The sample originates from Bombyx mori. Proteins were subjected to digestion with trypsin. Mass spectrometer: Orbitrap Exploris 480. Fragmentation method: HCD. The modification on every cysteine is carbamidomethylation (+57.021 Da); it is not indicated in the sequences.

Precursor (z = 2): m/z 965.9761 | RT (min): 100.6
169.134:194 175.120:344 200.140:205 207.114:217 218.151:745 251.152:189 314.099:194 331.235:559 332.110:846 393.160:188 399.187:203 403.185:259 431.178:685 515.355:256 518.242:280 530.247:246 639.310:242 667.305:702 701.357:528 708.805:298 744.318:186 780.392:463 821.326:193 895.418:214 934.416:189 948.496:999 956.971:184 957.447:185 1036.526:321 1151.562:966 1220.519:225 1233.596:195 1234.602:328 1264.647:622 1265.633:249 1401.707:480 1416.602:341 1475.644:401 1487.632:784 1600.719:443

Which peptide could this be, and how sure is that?
DTDVVHLN[+0.9840]GDSFDAILAK
How sure: very strong, 99%
Competing matches: none

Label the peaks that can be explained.
200.140 -> y2-H2O, 218.151 -> y2, 251.152 -> internal HL, 314.099 -> b3-H2O, 331.235 -> y3, 332.110 -> b3, 403.185 -> a4, 431.178 -> b4, 515.355 -> y5, 530.247 -> b5, 639.310 -> a6, 667.305 -> b6, 701.357 -> y13++, 708.805 -> b13++, 744.318 -> b14++, 780.392 -> b7, 895.418 -> b8, 956.971 -> precursor-H2O++, 1036.526 -> y10, 1151.562 -> y11, 1264.647 -> y12, 1401.707 -> y13, 1416.602 -> b13, 1487.632 -> b14, 1600.719 -> b15